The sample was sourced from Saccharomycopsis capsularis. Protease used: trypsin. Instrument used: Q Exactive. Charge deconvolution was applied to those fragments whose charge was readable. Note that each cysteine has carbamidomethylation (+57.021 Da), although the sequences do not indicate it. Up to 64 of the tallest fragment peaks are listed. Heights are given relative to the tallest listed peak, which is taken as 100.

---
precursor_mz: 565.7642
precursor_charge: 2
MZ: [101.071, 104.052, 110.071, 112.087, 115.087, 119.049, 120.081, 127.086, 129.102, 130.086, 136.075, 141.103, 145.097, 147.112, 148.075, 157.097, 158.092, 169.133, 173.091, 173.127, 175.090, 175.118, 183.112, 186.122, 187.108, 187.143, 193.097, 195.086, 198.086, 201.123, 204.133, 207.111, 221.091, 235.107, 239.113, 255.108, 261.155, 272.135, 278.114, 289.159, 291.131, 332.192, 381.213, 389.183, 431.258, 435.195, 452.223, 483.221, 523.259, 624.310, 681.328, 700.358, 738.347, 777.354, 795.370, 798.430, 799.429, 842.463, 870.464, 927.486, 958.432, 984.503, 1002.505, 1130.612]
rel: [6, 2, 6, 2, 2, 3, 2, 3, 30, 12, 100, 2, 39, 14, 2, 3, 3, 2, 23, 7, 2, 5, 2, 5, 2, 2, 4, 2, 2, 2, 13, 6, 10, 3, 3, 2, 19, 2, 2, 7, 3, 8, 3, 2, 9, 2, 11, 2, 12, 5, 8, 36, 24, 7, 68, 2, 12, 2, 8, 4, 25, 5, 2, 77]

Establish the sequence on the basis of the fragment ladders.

The precursor is at m/z 565.7642, its charge is 2+, and its neutral mass is 1129.514 Da.

Reading from the C-terminal end, the y series starts at water plus a proton (19.018):
y1 175.118: +156.100 = R
y ion 289.159: +114.041 = perhaps N, or G + G
y ion 452.223: +163.064 = Y
y ion 523.259: +71.036 = A
y ion 624.310: +101.051 = T
y ion 681.328: +57.018 = G
y ion 738.347: +57.019 = G
y ion 795.370: +57.023 = G
y ion 958.432: +163.062 = Y
Interval from the last y ion to the full peptide (MH+): 172.09 = perhaps A + T (order unknown)

What the steps support is (172.09 Da)YGGGTAY(114.041 Da)R; they leave the rest open.

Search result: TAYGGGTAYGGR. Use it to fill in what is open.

172.09 Da is TA, whose residues add up to 172.085.
114.041 Da is GG, whose residues add up to 114.043.
The whole peptide comes to 1129.515 Da, against 1129.514 measured.

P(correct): 0.99
Peak assignments:
112.087,Imm-R-17
136.075,Imm-Y
145.097,a2
158.092,y1-17
173.091,b2
175.118,y1
193.097,int YG-28
207.111,int AY-28
221.091,int YG
235.107,int AY
272.135,y3-17
278.114,int YGG
289.159,y3
389.183,y9-18^2+
435.195,y4-17
452.223,y4
523.259,y5
624.310,y6
681.328,y7
738.347,y8
777.354,y9-18
795.370,y9
958.432,y10